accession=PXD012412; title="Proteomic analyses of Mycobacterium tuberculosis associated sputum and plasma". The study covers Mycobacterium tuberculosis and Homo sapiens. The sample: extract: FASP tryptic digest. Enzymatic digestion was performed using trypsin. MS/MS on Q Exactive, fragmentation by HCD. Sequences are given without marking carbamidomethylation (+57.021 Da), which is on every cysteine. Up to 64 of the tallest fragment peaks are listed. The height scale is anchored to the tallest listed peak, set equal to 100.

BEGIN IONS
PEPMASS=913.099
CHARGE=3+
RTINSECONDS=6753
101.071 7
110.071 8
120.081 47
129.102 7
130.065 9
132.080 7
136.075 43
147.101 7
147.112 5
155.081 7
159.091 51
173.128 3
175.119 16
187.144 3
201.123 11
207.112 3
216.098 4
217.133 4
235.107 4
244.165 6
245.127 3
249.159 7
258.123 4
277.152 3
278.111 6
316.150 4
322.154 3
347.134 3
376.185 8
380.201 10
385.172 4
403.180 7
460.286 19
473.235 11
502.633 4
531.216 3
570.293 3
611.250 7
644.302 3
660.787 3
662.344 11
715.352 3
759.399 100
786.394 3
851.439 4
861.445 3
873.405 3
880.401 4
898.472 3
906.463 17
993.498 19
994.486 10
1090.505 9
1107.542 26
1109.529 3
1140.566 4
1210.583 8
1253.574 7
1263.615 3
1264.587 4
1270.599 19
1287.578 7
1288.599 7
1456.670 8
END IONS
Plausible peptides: {"SDISFQNTGFLAWYNSFPSDATLR": "98%"}
Modifications: none
Elemental formula: C125H177N31O39
Calculated mass: 2736.2820 Da
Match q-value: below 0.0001
Protein match: Scavenger receptor cysteine-rich domain-containing protein DMBT1 (DMBT1, Q9UGM3)
Location: 1861-1884
Order taken from the database: S1-I3, F5-L11, S19-D20, A21-L23
Peak identities:
101.071 immonium Q
120.081 immonium F
136.075 immonium Y
159.091 immonium W
173.128 int(IS-CO)
175.119 y1
201.123 int(IS)
207.112 int(SF-CO)
216.098 int(NT)
217.133 int(FP-CO)
235.107 int(SF)
245.127 int(FP)
258.123 int(AW)
278.111 int(YN)
316.150 b3
380.201 y7++
385.172 b4-H2O
403.180 b4
460.286 y4
662.344 y6
759.399 y7
906.463 y8
993.498 y9
1090.505 y10-NH3
1107.542 y10
1210.583 b11
1253.574 y11-NH3
1264.587 b12-NH3
1270.599 y11
1456.670 y12